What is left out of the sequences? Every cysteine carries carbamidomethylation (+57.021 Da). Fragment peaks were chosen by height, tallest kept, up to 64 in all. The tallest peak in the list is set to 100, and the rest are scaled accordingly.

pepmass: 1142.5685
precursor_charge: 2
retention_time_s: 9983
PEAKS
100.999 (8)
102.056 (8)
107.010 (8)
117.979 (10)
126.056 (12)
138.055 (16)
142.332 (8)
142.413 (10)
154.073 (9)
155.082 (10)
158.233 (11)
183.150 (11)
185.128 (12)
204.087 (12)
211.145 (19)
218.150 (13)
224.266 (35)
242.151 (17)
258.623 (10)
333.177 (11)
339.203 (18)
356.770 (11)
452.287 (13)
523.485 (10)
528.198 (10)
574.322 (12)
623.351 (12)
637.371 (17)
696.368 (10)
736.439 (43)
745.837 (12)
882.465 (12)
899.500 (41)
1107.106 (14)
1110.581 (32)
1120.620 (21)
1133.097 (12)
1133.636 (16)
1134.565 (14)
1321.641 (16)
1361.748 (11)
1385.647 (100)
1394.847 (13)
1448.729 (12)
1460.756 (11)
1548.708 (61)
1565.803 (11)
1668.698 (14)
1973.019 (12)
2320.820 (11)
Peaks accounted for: y2 218.15, y3 333.18, y5 574.32, y12 1385.65, y13 1548.71, b2 211.15, b4 452.29, b6 637.37, b7 736.44, b8 899.50, y12-64 1321.64, b8-17 882.47, a2 183.15, p-64^2+ 1110.58, int(LQ) 242.15, int(PLQ) 339.20, int(PLQANV) 623.35
Candidates:
- LPLQANVYPMTTM[Oxidation]AYIQDAK (confidence 0.60)
- LPLQANVYPM[Oxidation]TTMAYIQDAK (confidence 0.25)
Protein match: Alpha-mannosidase 2 (MAN2A1, Q16706)
Position in protein: 910-929
Neutral mass: 2283.122 Da

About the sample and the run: The sample was sourced from Homo sapiens. The sample: material: cells; strain: 143B.TK- and its rho0 derivative (mixed); method: SILAC labelling, Q Exactive; silac mix: rho0 cells versus parental 143B.TK- cells. The proteins had been digested by trypsin. Peptides were fragmented with HCD.